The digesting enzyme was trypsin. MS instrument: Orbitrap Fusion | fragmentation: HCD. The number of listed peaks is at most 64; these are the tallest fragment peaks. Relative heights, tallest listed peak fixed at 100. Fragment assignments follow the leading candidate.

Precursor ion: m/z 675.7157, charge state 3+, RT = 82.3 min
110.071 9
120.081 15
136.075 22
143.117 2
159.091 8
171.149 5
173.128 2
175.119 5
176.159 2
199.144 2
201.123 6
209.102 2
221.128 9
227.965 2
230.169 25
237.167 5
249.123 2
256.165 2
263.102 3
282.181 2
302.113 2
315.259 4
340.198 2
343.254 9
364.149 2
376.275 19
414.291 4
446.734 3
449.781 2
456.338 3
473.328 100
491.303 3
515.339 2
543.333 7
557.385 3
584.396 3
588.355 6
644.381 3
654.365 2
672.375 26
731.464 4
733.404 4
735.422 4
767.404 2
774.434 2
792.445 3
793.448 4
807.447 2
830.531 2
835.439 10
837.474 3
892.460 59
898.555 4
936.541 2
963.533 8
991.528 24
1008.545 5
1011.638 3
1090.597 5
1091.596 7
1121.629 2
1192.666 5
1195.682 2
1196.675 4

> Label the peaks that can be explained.
120.081 → immonium F
136.075 → immonium Y
171.149 → internal VV-CO
173.128 → internal VT-CO
199.144 → internal VV
201.123 → internal VT
221.128 → internal TF-CO
230.169 → intact tag
237.167 → y2++
249.123 → internal TF
256.165 → internal GVV
263.102 → internal FD
315.259 → a1+
343.254 → b1+
364.149 → internal TFD
376.275 → y1+
414.291 → b2+
473.328 → y2+
515.339 → a3+
543.333 → b3+
588.355 → y3+
644.381 → a4+
654.365 → b4-H2O+
672.375 → b4+
735.422 → y4+
807.447 → a5+
835.439 → b5+
892.460 → b6+
963.533 → a7+
991.528 → b7+
1090.597 → b8+
1091.596 → b8+ 13C

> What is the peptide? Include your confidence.
[+229.1629]-IAEEYGVVVTFDPK[+229.1629]
Assignment confidence: 99%